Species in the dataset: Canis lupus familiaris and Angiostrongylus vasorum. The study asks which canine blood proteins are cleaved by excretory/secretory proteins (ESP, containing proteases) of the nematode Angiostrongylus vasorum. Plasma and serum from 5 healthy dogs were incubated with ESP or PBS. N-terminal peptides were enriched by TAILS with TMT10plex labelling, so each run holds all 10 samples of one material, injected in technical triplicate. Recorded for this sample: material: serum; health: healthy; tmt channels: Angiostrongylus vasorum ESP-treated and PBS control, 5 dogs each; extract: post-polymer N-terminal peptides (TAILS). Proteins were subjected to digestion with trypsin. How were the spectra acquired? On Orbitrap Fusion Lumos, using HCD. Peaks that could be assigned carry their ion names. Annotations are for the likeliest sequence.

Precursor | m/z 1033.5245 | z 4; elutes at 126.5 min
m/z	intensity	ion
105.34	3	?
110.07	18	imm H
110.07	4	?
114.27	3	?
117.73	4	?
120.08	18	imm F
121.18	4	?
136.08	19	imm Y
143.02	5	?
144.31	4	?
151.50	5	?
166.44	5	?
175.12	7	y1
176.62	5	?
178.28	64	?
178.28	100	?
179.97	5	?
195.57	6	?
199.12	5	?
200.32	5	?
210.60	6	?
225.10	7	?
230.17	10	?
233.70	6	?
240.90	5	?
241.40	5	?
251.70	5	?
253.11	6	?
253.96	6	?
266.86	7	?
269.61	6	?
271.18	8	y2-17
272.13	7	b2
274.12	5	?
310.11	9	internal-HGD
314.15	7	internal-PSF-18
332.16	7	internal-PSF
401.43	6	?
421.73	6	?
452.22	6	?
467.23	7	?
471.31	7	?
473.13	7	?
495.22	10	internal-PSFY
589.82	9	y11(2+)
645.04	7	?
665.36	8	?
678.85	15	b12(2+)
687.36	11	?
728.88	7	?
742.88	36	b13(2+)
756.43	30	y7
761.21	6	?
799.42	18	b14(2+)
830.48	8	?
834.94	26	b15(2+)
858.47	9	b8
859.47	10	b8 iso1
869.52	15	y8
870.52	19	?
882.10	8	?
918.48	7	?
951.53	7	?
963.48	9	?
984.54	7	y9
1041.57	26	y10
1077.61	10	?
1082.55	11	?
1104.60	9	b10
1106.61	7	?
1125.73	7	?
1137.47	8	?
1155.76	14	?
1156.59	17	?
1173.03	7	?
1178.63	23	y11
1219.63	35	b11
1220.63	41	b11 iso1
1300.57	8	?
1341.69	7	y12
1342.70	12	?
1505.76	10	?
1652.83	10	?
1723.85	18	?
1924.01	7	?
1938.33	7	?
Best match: RDLTSVSVFVDHQLAPSFYFVAFYYHGDIPVANSLR (prob. 90%)
PTMs: none
Molecular formula: C194H280N48O53
Calculated mass: 4130.0690 Da
Matched intensity: 42%
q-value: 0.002
Protein: C4a anaphylatoxin (LOC481722, A0A8P0PB17)
Order not shown by the fragments: R1-D2, L3-V8, F9-V10, P16-Y24, P30-L35